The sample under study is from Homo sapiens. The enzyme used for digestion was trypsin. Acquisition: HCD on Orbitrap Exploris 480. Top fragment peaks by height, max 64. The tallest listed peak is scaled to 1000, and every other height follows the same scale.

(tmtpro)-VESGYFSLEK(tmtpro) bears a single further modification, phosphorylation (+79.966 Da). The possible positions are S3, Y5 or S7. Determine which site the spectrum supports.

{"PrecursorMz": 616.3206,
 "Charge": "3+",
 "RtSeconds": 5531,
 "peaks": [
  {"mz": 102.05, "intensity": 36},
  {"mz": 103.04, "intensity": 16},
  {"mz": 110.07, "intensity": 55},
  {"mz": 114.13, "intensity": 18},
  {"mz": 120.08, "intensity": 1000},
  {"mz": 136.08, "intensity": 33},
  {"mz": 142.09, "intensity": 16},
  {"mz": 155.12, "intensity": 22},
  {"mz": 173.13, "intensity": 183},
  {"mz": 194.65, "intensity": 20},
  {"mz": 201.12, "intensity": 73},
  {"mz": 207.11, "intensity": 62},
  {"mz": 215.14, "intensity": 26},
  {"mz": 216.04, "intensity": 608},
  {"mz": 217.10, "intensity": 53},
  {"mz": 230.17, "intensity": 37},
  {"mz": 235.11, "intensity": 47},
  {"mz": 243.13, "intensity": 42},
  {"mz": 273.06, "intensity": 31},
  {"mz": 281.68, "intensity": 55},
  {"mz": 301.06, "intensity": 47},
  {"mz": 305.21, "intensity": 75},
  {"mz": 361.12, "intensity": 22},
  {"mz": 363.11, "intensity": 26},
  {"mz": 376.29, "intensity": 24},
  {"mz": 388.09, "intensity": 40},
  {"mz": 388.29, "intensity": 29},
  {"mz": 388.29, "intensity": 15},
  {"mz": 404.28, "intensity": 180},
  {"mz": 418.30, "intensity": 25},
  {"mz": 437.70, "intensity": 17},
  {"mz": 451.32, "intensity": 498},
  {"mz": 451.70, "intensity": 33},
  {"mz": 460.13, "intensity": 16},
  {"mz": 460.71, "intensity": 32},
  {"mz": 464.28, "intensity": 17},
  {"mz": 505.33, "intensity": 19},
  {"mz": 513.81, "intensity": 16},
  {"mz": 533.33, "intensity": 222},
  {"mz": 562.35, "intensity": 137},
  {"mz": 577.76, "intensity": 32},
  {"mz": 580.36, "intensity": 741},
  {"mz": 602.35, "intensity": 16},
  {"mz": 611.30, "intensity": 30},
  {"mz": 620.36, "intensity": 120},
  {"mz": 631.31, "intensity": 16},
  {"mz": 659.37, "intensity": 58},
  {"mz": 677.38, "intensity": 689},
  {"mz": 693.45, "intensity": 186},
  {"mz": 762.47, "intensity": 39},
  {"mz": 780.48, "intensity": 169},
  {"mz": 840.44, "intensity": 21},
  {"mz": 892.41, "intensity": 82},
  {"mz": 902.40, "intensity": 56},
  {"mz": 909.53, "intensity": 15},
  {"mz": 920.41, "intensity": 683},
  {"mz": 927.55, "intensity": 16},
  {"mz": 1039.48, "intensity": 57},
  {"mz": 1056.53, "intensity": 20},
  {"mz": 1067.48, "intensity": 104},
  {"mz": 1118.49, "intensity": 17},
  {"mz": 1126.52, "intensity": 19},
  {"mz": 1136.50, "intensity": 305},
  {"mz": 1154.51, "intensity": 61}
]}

Y5 is the site: (tmtpro)-VESGY(ph)FSLEK(tmtpro). There is a fit between b3 at 620.36 and b4 at 677.38 and Y5, and none between b3 at 620.36 and b4 at 677.38 and S3. Compatible with y4 at 780.48, b5 at 920.41 and b6 at 1067.48: Y5. Not compatible: S7.

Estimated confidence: near certain
Fragment matches:
immonium E: 102.05
immonium F: 120.08
immonium Y: 136.08
int(SL-CO): 173.13
int(SL): 201.12
int(FS-CO): 207.11
int(LE-CO): 215.14
immonium Y(ph): 216.04
int(FS-H2O): 217.10
int(FS): 235.11
int(LE): 243.13
int(GY(ph)-CO): 273.06
y2-H2O++: 281.68
int(GY(ph)): 301.06
whole tag: 305.21
a1: 376.29
int(SGY(ph)): 388.09
b1: 404.28
y1: 451.32
a2: 505.33
b2: 533.33
y2-H2O: 562.35
y2: 580.36
b3-H2O: 602.35
b3: 620.36
b4-H2O: 659.37
b4: 677.38
y3: 693.45
y4-H2O: 762.47
y4: 780.48
a5: 892.41
b5-H2O: 902.40
y5-H2O: 909.53
b5: 920.41
y5: 927.55
a6: 1039.48
b6: 1067.48
a7: 1126.52
b7-H2O: 1136.50
b7: 1154.51